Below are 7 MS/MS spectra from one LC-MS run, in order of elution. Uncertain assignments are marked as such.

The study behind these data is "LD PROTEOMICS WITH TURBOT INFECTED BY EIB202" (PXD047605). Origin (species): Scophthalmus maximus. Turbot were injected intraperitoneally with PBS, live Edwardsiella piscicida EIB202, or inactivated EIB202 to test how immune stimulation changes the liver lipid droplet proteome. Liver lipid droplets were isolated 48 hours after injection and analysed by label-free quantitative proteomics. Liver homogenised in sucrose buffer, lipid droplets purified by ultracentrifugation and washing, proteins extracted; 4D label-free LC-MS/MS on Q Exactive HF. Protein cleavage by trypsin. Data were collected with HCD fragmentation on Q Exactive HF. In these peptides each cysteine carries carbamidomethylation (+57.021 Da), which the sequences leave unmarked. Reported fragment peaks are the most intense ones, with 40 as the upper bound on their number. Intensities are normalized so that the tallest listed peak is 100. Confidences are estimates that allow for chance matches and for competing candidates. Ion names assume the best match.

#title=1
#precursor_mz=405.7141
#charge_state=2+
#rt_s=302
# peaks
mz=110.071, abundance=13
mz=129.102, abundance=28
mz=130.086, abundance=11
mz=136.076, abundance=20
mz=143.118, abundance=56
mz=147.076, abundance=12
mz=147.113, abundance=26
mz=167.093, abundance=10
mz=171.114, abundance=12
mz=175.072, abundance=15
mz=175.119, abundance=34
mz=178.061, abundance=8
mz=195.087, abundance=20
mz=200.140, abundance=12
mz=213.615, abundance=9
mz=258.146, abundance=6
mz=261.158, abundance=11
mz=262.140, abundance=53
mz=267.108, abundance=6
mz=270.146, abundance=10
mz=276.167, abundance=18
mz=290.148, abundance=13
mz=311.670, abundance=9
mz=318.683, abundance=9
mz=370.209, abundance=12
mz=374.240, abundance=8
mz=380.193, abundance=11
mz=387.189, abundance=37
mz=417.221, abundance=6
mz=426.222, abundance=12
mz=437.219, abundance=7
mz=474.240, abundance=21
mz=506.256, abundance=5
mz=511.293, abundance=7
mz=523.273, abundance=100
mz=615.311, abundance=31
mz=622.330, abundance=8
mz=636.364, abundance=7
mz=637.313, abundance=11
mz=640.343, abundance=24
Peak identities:
523.273 y4
262.140 y4^2
175.119 y1
175.072 b2
110.071 Imm-H
147.076 a2
426.222 y3
270.146 b3-18
318.683 y5^2
636.364 y5
506.256 y4-17
Possible sequences:
1. SSLPHNR | medium, 65%
Precursor neutral mass: 809.414 Da

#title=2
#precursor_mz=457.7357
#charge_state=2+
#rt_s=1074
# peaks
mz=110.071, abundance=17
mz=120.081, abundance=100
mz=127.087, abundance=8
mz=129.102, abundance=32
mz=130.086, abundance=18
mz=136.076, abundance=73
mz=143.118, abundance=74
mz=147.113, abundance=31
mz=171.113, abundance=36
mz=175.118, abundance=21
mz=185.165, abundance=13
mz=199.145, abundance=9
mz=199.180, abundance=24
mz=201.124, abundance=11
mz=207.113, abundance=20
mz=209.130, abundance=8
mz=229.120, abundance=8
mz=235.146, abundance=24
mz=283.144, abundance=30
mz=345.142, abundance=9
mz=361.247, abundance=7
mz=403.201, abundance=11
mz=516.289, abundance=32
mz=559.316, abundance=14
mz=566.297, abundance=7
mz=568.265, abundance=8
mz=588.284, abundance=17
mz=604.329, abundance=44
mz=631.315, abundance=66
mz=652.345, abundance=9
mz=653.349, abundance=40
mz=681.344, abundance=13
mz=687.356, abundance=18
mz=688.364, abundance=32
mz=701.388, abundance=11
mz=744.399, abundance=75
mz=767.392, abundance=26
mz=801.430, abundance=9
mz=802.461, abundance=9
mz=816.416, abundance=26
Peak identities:
120.081 Imm-F
136.076 Imm-Y
604.329 y5
129.102 y1-18
147.113 y1
283.144 a2
767.392 y6
130.086 y1-17
345.142 int TDQ
Possible sequences:
1. FYTDQLK | medium, 70%
Precursor neutral mass: 913.457 Da

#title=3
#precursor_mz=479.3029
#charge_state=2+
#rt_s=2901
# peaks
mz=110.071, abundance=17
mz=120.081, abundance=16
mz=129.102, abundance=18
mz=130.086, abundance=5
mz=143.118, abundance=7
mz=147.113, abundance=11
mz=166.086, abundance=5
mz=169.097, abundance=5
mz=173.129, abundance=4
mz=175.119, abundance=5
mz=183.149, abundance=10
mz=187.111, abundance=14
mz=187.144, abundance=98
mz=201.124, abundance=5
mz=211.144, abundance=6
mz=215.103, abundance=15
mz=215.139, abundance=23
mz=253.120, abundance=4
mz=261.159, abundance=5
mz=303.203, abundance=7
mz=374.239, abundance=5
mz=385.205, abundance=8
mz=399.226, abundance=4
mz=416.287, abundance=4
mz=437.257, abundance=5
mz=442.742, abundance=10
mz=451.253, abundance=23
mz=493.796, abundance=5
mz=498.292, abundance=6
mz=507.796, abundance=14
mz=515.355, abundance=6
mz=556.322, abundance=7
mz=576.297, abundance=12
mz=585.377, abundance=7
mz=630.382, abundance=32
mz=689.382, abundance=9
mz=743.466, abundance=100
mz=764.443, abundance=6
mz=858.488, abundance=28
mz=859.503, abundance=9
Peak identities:
743.466 y7
187.144 a2
630.382 y6
215.139 b2
129.102 y1-18
147.113 y1
385.205 int GLDV
130.086 y1-17
399.226 int LGLD
Possible sequences:
1. TILGLDVVK | low, 60%
Precursor neutral mass: 956.591 Da
Likely co-fragmented peptide: VDLDVLGVK (2+, m/z 479.28): b2 215.103, y3 303.203, y4 416.287, y5 515.355, y8 858.488

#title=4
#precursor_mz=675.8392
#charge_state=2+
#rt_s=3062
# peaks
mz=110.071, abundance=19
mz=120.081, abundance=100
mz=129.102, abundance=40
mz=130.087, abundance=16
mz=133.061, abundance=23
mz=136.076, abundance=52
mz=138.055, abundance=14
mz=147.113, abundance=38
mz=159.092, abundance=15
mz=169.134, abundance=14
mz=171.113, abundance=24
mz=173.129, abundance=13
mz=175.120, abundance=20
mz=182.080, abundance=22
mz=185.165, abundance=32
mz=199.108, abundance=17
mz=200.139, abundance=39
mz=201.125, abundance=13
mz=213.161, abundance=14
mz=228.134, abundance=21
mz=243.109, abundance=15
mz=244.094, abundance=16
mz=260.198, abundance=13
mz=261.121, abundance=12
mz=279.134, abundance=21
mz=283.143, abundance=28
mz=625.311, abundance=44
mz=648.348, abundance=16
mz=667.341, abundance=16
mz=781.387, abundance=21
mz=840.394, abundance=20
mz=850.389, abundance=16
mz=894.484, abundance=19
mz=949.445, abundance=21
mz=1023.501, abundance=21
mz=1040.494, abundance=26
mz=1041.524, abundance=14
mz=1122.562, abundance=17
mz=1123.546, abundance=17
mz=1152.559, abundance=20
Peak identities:
120.081 Imm-F
625.311 y10^2
129.102 y1-18
147.113 y1
171.113 a2
781.387 y6
1023.501 y8
1152.559 y9
894.484 y7
199.108 b2
130.087 y1-17
260.198 y2
Possible sequences:
1. TPEELENFMLK | fairly high, 90%
Modified residues: none; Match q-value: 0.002; Precursor neutral mass: 1349.664 Da

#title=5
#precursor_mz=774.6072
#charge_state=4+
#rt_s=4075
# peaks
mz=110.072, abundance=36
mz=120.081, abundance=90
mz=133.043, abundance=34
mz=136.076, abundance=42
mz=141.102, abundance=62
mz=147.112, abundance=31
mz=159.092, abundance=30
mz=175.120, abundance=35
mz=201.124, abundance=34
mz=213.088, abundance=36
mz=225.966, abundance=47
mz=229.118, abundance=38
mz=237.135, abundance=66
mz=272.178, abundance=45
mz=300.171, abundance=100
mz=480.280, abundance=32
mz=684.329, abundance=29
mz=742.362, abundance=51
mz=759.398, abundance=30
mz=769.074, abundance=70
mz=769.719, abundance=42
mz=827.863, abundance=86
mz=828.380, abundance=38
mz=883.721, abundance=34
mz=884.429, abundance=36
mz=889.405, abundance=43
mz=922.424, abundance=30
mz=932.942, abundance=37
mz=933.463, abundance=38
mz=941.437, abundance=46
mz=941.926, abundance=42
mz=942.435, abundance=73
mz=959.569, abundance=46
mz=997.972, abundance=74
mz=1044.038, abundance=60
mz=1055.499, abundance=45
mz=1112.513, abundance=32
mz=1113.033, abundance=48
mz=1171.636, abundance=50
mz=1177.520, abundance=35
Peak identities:
300.171 b2
120.081 Imm-F
827.863 y14^2
997.972 y17^2
941.437 y16^2
1055.499 y18^2
272.178 a2
110.072 Imm-H
175.120 y1
133.043 Imm-C(cam)
1112.513 y19^2
159.092 Imm-W
922.424 y7-17
684.329 y11^2
Possible sequences:
1. LWLDNTENDLNLGDDHGFSPLHWACR | fairly high, 90%
Modified residues: only the fixed ones; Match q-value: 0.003; Precursor neutral mass: 3094.400 Da

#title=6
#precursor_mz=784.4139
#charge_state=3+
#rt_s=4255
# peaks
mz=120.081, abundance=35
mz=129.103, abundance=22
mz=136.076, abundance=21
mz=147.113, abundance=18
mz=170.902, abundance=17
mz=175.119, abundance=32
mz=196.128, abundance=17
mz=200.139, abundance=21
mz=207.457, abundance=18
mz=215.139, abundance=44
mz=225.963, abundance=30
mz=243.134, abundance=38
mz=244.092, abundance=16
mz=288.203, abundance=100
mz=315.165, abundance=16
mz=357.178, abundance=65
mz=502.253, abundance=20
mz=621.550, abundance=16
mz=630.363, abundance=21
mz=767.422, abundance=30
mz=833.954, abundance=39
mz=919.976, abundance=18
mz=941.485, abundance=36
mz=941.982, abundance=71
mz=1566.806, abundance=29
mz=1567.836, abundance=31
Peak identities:
288.203 y2
941.982 y16^2 isotope
357.178 b3
215.139 a2
243.134 b2
941.485 y16^2
120.081 Imm-F
175.119 y1
767.422 y7
1566.806 y13
630.363 y6
315.165 int NLS
244.092 int EN
Possible sequences:
1. IENLSEVPIQFWQHGVADIR | fairly high, 90%
Modified residues: none; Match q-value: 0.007; Precursor neutral mass: 2350.220 Da

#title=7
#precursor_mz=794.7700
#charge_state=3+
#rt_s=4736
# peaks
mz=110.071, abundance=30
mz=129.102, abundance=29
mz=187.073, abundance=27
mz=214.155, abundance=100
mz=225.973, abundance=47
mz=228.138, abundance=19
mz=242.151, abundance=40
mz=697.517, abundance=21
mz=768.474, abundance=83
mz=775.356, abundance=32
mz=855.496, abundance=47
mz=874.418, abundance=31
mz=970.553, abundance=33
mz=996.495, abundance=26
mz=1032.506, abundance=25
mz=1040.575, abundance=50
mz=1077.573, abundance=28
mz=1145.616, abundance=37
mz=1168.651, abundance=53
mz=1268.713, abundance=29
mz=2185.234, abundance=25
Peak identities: no ion series assigned
Possible sequences: unidentified
Precursor neutral mass: 2381.288 Da